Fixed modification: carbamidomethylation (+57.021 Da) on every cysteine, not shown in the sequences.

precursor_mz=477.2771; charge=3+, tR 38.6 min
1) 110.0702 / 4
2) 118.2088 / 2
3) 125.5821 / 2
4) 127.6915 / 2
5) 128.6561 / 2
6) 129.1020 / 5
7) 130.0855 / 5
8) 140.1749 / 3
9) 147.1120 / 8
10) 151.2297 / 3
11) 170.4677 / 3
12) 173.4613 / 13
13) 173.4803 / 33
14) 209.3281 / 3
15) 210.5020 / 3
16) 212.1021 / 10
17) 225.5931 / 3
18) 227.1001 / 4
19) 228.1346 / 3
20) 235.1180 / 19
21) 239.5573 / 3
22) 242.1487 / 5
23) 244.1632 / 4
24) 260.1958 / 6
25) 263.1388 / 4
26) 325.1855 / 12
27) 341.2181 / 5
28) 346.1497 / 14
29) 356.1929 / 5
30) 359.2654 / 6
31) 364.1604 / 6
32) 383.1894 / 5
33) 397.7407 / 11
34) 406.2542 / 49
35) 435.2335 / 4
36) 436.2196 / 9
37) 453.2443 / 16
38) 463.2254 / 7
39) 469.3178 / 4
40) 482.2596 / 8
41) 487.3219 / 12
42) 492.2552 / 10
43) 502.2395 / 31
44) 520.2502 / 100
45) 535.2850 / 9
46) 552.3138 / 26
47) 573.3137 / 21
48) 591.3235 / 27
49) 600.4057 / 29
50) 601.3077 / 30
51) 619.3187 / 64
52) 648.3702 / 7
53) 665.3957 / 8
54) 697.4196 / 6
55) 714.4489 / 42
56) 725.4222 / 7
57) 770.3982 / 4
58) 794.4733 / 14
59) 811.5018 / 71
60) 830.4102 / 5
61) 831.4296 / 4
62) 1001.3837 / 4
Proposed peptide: HPEVGVPNLQVIK
Certainty: very strong, 99%
Competing matches: none
PTMs: none
Chemical formula: C65H108N18O18
Share of listed intensity explained: 82%
Bonds covered: 11 of 12
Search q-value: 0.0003
Observed mass: 1428.809 Da
Order taken from the database: H1-P2
Identified fragments: {"147.11": "y1", "260.20": "y2", "359.27": "y3", "487.32": "y4", "244.16": "y4^2", "600.41": "y5", "714.45": "y6", "811.50": "y7", "406.25": "y7^2", "235.12": "b2", "364.16": "b3", "463.23": "b4", "520.25": "b5", "619.32": "b6", "830.41": "b8", "129.10": "y1-H2O", "130.09": "y1-NH3", "697.42": "y6-NH3", "794.47": "y7-NH3", "397.74": "y7-NH3^2", "346.15": "b3-H2O", "502.24": "b5-H2O", "601.31": "b6-H2O", "435.23": "a4", "492.26": "a5", "591.32": "a6", "212.10": "PN internal", "227.10": "PE internal", "228.13": "NL internal", "242.15": "LQ internal", "325.19": "PNL internal", "341.22": "LQV internal", "356.19": "NLQ internal", "383.19": "PEVG internal", "453.24": "PNLQ internal", "482.26": "PEVGV internal", "552.31": "PNLQV internal", "665.40": "PNLQVI internal", "110.07": "immonium H"}

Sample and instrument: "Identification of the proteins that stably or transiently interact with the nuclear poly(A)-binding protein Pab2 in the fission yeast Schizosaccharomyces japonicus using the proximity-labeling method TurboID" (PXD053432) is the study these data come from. Derived from Schizosaccharomyces japonicus. Experimental condition: material: vegetative cells; genotype: Pab2-TurboID fusion; treatment: bait: Pab2-TurboID proximity labeling; extract: streptavidin enrichment of biotinylated proteins. Proteolysis: trypsin. For these measurements the instrument was Orbitrap Fusion and fragmentation was done by HCD.